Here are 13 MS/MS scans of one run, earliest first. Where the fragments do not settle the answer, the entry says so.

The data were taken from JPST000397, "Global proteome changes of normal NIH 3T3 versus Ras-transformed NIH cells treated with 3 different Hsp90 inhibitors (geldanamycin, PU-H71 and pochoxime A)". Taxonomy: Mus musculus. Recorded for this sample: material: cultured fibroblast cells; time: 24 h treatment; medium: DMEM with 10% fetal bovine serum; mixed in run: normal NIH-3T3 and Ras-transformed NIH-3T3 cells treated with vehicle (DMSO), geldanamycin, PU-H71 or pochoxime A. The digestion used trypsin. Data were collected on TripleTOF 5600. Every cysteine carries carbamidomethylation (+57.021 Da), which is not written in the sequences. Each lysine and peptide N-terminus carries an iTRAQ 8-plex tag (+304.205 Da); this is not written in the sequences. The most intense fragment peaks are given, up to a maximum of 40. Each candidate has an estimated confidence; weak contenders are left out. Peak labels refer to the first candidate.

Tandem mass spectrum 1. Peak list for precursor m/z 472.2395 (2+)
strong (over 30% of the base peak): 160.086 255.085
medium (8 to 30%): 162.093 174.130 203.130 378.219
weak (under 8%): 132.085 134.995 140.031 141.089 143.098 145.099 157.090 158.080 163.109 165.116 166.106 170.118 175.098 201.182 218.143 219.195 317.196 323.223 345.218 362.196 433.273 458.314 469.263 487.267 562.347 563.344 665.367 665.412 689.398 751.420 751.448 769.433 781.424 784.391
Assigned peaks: no ion series assigned
Sequence: unidentified

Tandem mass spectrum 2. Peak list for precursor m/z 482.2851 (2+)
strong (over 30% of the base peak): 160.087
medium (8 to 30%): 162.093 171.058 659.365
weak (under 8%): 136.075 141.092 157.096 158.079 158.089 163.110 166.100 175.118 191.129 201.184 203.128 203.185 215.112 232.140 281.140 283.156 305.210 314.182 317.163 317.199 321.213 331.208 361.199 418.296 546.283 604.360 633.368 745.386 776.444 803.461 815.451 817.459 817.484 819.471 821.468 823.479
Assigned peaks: no ion series assigned
Sequence: no peptide assigned

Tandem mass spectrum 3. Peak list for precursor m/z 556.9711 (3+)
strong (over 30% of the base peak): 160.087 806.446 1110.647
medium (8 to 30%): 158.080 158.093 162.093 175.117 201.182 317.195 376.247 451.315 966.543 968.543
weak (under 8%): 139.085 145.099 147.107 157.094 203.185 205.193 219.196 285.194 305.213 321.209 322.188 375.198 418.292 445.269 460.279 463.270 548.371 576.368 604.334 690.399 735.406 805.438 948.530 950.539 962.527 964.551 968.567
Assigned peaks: no ion series assigned
Sequence: none found

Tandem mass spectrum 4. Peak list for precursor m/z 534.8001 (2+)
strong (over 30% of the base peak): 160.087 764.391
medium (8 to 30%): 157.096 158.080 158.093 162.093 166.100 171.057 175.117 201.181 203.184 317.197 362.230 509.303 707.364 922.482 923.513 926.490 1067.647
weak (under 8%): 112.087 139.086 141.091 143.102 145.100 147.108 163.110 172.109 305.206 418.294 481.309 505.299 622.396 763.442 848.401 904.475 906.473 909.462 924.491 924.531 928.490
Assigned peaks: no ion series assigned
Sequence: no peptide assigned

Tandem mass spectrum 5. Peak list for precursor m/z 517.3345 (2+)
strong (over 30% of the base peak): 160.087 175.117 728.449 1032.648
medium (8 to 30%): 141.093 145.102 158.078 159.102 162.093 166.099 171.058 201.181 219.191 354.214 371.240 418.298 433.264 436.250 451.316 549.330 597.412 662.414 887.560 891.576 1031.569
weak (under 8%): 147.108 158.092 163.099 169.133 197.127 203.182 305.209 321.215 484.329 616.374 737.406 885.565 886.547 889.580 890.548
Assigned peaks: no ion series assigned
Sequence: none found

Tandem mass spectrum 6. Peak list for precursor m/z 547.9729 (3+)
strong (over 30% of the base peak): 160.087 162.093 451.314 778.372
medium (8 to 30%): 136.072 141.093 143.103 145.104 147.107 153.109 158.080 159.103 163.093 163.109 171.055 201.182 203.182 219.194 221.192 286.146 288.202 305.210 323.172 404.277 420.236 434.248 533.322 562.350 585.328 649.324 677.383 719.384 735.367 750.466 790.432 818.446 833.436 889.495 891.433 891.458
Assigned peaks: no ion series assigned
Sequence: no reliable match

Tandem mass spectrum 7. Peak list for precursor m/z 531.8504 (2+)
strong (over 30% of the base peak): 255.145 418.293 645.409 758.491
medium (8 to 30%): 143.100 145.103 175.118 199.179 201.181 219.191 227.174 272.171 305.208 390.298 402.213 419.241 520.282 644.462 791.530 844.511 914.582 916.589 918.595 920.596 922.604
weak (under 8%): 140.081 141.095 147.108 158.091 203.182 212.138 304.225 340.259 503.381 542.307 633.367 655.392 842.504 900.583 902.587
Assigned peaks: no ion series assigned
Sequence: no peptide assigned

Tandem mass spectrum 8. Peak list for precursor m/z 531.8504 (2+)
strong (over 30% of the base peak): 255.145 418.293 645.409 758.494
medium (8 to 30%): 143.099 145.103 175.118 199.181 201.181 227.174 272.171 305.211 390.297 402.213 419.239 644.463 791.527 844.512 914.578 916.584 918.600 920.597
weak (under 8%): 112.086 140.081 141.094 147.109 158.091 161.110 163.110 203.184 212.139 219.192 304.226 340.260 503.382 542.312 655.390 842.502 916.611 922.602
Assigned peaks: no ion series assigned
Sequence: unassigned

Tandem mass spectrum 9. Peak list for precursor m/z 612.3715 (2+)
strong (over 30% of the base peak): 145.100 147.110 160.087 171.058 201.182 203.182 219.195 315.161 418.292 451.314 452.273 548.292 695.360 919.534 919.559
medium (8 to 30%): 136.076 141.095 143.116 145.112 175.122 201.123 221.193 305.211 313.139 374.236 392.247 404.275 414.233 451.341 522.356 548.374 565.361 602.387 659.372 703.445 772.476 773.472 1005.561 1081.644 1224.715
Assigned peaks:
y1 175.122
y6 659.372
y7 772.476
b1 452.273
b2 565.361
intact tag 305.211
Sequence: FLSQVLGR 0.35

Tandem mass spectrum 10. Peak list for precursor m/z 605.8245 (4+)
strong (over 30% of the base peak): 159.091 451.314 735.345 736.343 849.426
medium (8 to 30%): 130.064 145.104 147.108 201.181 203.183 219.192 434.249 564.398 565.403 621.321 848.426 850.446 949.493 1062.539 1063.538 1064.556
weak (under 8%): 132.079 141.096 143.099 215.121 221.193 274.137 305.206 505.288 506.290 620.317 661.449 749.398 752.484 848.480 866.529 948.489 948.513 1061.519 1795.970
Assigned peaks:
y1 451.314
y2 564.398
y3 661.449
b4 749.398
Sequence: QSTQVMAASMSAFDPLK 0.90

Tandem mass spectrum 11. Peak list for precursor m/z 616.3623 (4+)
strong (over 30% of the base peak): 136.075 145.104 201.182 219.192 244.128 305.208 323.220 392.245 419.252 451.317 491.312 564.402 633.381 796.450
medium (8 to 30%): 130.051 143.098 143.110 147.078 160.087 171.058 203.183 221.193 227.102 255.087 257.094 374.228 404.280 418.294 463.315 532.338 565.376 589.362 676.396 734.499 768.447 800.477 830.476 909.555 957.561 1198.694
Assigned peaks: no ion series assigned
Sequence: unidentified

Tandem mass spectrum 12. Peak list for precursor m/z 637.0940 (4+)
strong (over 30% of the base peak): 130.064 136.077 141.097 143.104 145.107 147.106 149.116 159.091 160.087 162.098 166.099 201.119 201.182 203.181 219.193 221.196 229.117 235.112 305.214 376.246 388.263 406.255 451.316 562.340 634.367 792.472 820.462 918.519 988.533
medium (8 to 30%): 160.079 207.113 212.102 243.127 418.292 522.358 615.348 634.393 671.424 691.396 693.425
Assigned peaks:
y1 451.316
y3 693.425
y5 918.519
b1 406.255
b3 634.367
b4 820.462
y2-NH3 562.340
b6-H2O 988.533
imm. W 159.091
intact tag 305.214
Sequence: TIDWVSFVEVM(ox)PQNQK 0.70

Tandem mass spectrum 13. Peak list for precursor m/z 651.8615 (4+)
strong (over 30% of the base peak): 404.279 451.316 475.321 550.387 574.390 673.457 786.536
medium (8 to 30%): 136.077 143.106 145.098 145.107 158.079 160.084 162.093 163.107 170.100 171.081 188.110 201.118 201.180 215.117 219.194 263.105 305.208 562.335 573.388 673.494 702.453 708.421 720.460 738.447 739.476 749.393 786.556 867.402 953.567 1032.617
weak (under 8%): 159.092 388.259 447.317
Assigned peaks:
y1 451.316
y2 550.387
y6 953.567
b1 404.279
b2 475.321
b3 574.390
b4 673.457
b5 786.536
b7 1032.617
y4-H2O 720.460
a2 447.317
int FD 263.105
Sequence: VAVVLMDTQGAFDSQSTVK 0.95